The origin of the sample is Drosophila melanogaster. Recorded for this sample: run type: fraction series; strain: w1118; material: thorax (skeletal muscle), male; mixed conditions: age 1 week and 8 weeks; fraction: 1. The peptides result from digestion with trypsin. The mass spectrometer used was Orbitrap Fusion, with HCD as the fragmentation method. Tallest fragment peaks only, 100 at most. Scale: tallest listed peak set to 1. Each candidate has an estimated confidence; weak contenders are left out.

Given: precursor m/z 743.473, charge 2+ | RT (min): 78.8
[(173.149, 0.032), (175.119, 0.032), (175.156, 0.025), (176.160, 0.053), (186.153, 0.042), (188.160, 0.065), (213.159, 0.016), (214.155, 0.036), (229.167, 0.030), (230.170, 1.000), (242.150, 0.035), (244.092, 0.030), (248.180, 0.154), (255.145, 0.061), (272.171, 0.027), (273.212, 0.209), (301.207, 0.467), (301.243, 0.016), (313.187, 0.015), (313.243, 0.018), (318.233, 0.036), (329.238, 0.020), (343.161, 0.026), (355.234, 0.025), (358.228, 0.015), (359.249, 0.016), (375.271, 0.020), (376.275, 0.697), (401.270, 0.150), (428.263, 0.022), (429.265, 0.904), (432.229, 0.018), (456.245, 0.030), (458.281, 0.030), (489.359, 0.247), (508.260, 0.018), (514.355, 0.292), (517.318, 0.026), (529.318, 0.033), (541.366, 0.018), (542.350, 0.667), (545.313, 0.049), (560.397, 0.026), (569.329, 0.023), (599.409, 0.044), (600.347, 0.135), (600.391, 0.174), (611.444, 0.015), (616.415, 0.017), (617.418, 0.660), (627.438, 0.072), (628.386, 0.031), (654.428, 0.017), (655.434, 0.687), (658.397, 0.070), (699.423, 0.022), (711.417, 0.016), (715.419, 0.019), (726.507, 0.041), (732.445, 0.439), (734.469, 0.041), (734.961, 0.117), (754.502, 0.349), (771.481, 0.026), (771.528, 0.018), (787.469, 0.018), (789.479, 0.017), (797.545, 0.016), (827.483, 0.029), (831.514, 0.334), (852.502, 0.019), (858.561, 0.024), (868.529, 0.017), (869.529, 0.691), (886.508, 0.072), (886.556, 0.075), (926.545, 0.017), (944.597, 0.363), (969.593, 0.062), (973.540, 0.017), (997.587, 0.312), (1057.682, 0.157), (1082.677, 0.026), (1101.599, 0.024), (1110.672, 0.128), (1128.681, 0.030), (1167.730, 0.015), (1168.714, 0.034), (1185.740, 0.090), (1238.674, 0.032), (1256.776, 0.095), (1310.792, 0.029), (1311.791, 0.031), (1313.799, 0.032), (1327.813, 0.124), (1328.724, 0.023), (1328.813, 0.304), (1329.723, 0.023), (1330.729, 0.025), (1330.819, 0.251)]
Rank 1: [TMT6plex]-AQILVDQIK[TMT6plex]
Chance of being right: 99%
Modified residues: a TMT 6/10/11-plex tag on the N-terminus and a TMT 6/10/11-plex tag on K9; Formula: C62[13C]8H122N14[15N]2O18; Intensity explained: 79%; Source protein: Muscle-specific protein 300 kDa (Msp300, M9MRD1); Protein positions: 3813-3821; Precursor neutral mass: 1484.931 Da
Fragment assignments: int LV at 213.159 | int QI-CO at 214.155 | whole tag at 230.170 | int QI at 242.150 | int DQ at 244.092 | a(1) at 273.212 | b(1) at 301.207 | int VDQ at 343.161 | int QIL at 355.234 | y(1)-NH3 at 359.249 | y(1) at 376.275 | a(2) at 401.270 | b(2) at 429.265 | int LVDQ at 456.245 | y(2) at 489.359 | a(3) at 514.355 | b(3) at 542.350 | y(3)-H2O at 599.409 | y(3)-NH3 at 600.391 | y(3) at 617.418 | a(4) at 627.438 | b(4) at 655.434 | y(4)-NH3 at 715.419 | a(5) at 726.507 | y(4) at 732.445 | precursor-H2O 2+ at 734.469 | precursor-NH3 2+ at 734.961 | b(5) at 754.502 | y(5) at 831.514 | b(6)-NH3 at 852.502 | b(6) at 869.529 | y(6) at 944.597 | a(7) at 969.593 | b(7) at 997.587 | y(7) at 1057.682 | a(8) at 1082.677 | b(8) at 1110.672 | y(8)-H2O at 1167.730 | y(8)-NH3 at 1168.714 | y(8) at 1185.740